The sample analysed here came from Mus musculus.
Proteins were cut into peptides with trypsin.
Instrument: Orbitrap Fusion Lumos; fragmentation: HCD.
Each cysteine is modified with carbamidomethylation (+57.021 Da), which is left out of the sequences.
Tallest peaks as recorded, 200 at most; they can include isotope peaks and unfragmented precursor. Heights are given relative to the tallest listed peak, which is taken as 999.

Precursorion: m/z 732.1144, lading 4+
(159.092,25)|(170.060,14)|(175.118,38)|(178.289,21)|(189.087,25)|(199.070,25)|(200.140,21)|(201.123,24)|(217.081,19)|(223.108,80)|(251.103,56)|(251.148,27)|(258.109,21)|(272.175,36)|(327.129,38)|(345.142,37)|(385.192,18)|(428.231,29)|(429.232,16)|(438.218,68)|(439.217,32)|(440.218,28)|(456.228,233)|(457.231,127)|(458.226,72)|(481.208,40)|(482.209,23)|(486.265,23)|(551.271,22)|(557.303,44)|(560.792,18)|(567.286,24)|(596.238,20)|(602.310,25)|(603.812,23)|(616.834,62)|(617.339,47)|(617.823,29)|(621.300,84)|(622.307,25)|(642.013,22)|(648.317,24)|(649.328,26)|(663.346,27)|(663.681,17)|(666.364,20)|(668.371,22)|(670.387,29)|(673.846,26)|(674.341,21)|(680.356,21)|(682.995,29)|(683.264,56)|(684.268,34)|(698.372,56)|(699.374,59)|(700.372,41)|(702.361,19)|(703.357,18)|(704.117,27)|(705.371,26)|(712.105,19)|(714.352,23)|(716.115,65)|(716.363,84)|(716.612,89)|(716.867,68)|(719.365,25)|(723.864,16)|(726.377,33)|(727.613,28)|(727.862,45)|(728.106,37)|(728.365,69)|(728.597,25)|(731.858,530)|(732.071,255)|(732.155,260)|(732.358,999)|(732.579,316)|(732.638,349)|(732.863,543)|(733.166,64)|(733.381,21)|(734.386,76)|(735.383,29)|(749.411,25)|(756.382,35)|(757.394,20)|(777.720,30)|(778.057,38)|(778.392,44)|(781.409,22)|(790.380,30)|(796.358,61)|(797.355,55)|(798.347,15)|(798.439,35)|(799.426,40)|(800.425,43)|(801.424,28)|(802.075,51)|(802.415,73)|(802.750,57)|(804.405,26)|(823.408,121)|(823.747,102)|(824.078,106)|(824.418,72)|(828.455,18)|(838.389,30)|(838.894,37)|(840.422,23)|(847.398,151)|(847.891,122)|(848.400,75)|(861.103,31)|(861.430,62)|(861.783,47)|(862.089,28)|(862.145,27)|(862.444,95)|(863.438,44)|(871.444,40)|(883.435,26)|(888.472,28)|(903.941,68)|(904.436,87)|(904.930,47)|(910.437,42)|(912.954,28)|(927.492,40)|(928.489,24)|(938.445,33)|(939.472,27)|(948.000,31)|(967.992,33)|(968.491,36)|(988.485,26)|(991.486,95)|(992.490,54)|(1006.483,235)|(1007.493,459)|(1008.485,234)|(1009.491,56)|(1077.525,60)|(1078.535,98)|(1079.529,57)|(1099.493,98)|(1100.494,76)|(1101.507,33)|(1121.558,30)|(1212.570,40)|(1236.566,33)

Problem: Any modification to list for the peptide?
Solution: Yes; oxidation on M22.

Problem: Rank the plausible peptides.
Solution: DTQLHLDDALRGQDDLKEQLAM[Oxidation]VER
Confidence: almost certain, 99%
Lower-ranked matches: none in contention

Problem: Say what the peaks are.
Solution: 847.40 -> b15++ | 823.41 -> b7 | 862.44 -> y7 | 991.49 -> y8 | 904.44 -> b16++ M+1 | 621.30 -> y5 | 716.36 -> y6-H2O | 734.39 -> y6 | 458.23 -> b4 | 824.42 -> b7 M+1 | 903.94 -> b16++ | 716.12 -> p-CH4SO++++ | 616.83 -> y10++ | 861.43 -> y22+++ M+1 | 992.49 -> y8 M+1 | 904.93 -> b16++ M+2 | 617.34 -> y10++ M+1 | 727.86 -> p-NH3++++ | 557.30 -> y5-CH4SO | 778.39 -> y20+++ M+2 | 481.21 -> int. HLDD | 927.49 -> y8-CH4SO | 175.12 -> y1 | 327.13 -> b3-H2O | 778.06 -> y20+++ M+1 | 838.89 -> b15-NH3++ | 728.11 -> p-NH3++++ M+1 | 345.14 -> b3 | 968.49 -> b17++ M+1 | 967.99 -> b17++ | 861.10 -> y22+++ | 777.72 -> y20+++ | 838.39 -> b15-H2O++ | 670.39 -> y6-CH4SO | 735.38 -> y6 M+1 | 727.61 -> p-H2O++++ | 663.35 -> y17+++ | 622.31 -> y5 M+1 | 199.07 -> b2-H2O | 189.09 -> a2 | 928.49 -> y8-CH4SO M+1 | 482.21 -> int. HLDD M+1 | 486.27 -> y4-CH4SO | 217.08 -> b2 | 703.36 -> y24++++ | 663.68 -> y17+++ M+1 | 723.86 -> b13-NH3++